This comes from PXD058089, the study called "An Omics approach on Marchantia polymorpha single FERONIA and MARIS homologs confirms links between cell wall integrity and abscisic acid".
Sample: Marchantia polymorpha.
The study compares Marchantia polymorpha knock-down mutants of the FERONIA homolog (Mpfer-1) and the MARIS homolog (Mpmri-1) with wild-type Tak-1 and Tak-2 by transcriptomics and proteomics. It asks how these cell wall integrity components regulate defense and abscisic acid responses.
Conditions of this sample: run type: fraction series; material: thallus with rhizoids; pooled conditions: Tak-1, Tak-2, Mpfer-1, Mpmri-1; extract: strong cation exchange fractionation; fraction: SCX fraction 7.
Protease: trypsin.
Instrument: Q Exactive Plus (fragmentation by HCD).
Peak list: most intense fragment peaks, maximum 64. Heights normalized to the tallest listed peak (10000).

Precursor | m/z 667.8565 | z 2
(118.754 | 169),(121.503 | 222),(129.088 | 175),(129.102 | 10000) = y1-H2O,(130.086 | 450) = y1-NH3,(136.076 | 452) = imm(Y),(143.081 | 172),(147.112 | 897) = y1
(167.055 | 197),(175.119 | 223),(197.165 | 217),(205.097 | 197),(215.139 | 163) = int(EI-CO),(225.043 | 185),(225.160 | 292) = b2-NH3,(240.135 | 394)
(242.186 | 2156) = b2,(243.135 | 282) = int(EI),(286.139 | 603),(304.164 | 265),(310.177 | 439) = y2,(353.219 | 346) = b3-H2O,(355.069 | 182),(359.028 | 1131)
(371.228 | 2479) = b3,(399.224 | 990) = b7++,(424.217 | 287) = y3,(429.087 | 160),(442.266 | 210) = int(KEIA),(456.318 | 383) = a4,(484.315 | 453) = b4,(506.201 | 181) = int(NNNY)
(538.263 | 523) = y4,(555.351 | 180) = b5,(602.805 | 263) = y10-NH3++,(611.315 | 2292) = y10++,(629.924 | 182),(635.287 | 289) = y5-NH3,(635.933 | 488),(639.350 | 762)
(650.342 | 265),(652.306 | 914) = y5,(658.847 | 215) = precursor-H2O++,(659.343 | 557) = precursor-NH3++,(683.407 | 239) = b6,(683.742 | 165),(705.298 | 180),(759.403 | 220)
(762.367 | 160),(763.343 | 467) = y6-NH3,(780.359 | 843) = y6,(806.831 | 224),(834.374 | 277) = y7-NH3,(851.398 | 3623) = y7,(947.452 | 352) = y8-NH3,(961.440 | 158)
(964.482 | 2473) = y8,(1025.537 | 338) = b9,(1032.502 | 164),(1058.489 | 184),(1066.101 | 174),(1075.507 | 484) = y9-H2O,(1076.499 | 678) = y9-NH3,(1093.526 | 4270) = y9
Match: LKEIAQNNNYK 99%
Modifications: none | Monoisotopic mass: 1333.6990 Da | Mass error: -0.4 ppm | Explained intensity: 84% | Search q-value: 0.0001 | Measured neutral mass: 1333.698 Da